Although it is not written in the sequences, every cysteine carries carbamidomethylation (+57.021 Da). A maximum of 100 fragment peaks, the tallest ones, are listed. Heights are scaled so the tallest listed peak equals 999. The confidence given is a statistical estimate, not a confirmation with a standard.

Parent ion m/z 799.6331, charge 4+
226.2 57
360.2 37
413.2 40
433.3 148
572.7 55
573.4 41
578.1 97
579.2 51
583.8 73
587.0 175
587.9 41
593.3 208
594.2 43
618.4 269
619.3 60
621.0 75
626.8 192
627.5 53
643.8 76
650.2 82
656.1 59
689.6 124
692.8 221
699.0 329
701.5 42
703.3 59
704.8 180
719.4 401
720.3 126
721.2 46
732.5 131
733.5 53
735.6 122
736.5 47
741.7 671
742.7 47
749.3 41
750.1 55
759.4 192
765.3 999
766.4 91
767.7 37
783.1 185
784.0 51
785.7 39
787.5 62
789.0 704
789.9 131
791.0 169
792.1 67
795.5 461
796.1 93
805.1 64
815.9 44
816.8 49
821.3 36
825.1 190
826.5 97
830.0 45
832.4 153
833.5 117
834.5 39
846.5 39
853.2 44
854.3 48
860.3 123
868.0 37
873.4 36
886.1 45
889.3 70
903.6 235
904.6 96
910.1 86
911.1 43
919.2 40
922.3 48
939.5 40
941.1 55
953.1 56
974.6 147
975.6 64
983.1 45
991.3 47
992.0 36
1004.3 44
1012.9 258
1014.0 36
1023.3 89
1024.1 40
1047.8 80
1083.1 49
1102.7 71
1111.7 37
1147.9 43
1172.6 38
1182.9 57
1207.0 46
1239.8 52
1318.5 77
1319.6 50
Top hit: KPDEAVGSPGPHPAGGGHQTSEQAAITGQGSGGR
Assignment confidence: 99%
Other possibilities: none in contention
Formula: C131H207N45O49 | Theoretical neutral mass: 3194.5089 Da | Backbone bonds with an ion: 13 of 33 | Measured neutral mass: 3194.503 Da | Residues the ladder does not order: D3-H12, P13-H18, S21-E22, G28-Q29, G30-R34
Interpreted peaks:
ion	m/z
b2+	226.2
y5+	433.3
b12++	587.0
b19+++	593.3
y7+	618.4
y7+ iso1	619.3
b22+++	699.0
y8+	719.4
y8+ iso1	720.3
b23+++	741.7
b24+++	765.3
b25+++	789.0
parent-H2O++++	795.5
b18++	825.1
b26+++	826.5
y9+	832.4
b27+++	860.3
y10+	903.6
y10+ iso1	904.6
b20++	939.5
y11+	974.6
y11+ iso1	975.6
y22++	1012.9
y33+++	1023.3
b22++	1047.8
b23++	1111.7
b12+	1172.6

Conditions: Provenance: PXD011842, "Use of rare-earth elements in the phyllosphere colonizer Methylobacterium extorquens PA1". The biological material was derived from Methylorubrum extorquens PA1. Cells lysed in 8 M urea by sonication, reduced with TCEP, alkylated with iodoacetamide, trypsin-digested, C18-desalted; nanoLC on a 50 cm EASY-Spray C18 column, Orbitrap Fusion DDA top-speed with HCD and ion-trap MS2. Recorded for this sample: strain: PA1; material: bacterial cells; setting: in planta (Arabidopsis thaliana phyllosphere). Enzymatic digestion was performed using trypsin. MS instrument: Orbitrap Fusion | fragmentation: HCD. Fragments were measured at unit resolution, so match them within 0.5 m/z.